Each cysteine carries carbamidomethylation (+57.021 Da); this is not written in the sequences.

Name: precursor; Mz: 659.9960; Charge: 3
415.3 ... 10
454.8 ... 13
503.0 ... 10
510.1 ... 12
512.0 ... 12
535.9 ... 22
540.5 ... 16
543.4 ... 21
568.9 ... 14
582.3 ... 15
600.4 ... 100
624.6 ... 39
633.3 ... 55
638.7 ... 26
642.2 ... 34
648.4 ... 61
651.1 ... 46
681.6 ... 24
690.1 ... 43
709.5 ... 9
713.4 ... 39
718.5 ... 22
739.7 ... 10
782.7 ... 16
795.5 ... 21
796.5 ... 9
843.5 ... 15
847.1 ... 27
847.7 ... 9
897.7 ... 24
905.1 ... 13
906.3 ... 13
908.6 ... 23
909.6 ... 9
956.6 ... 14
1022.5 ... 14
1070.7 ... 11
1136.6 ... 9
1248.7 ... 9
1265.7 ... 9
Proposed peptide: R(+10.01)QEEELLNGGEIGQETR(+10.01), near certain
Modified residues: a heavy SILAC label on R1 and a heavy SILAC label on R17 | Theoretical neutral mass: 1976.9666 Da | Precursor mass error: -0.2 ppm | Backbone bonds with an ion: 10 of 16 | Protein match: Aspartyl/glutamyl-tRNA(Asn/Gln) amidotransferase subunit B (gatB, A6QIC7) | Protein positions: 230-246 | Observed mass: 1976.966 Da | Stretches of unproven order: R1-L6, T16-R17
Labelled peaks: y3 = 415.3; b7^2+ = 454.8; b8-H2O^2+ = 503.0; b8^2+ = 512.0; y10^2+ = 535.9; b9^2+ = 540.5; y4 = 543.4; b10^2+ = 568.9; y5-H2O = 582.3; y5 = 600.4; b11-H2O^2+ = 624.6; b11^2+ = 633.3; b12^2+ = 690.1; b13-H2O^2+ = 709.5; y6 or y13^2+ = 713.4; b13^2+ = 718.5; b14^2+ = 782.7; b6 = 795.5; b6 iso1 = 796.5; b15^2+ = 847.1; b16^2+ or y16-H2O^2+ = 897.7; b7 = 908.6; b7 iso1 = 909.6; y9 = 956.6; b8 = 1022.5; y10 = 1070.7; b10 = 1136.6; b11 = 1265.7

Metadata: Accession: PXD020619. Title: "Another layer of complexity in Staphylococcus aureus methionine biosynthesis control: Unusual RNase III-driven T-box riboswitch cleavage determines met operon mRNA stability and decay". Sample from Staphylococcus aureus subsp. aureus str. Newman. Sample details: strain: Newman; material: cells; medium: chemically defined medium without methionine; treatment: methionine addition after methionine deprivation; dose: 10 mM methionine. The protease used was trypsin. Low-resolution MS/MS; allow 0.5 m/z on fragment masses.